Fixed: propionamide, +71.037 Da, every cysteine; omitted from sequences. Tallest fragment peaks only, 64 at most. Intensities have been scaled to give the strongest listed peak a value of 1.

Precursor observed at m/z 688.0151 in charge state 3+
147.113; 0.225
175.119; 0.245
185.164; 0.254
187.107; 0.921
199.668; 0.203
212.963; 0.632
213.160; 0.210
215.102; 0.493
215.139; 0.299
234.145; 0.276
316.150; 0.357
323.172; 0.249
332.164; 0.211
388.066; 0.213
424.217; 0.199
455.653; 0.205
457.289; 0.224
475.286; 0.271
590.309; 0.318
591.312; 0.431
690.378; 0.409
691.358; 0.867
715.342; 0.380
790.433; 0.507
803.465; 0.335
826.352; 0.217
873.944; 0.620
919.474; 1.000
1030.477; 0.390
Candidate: DVTPPQTAGYIEVTDLQSK - confident
Formula: C90H144N22O33 | Monoisotopic mass: 2061.0266 Da | Mass error: -1.5 ppm | Intensity explained: 60% | Bonds covered: 10 of 18 | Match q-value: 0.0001 | Source protein: von Willebrand factor A domain-containing protein 8 (VWA8, F1MIM5) | Residues: 1411-1429 | Protein's organism: Bos taurus
Interpreted peaks:
  147.113 y1
  187.107 a2
  215.102 b2
  234.145 y2
  316.150 b3
  323.172 PPQ internal
  424.217 TPPQ internal
  475.286 y4
  590.309 y5
  691.358 y6
  790.433 y7
  873.944 y16++
  919.474 y8
  1030.477 b10

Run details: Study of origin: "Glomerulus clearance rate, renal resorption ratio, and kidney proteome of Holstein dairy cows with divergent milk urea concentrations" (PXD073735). The sample was taken from Bos taurus. Experimental condition: strain: German Holstein; material: kidney cortex and medulla; medium: total mixed ration, 15% crude protein. Digestion protease: trypsin. Spectra from Q Exactive HF.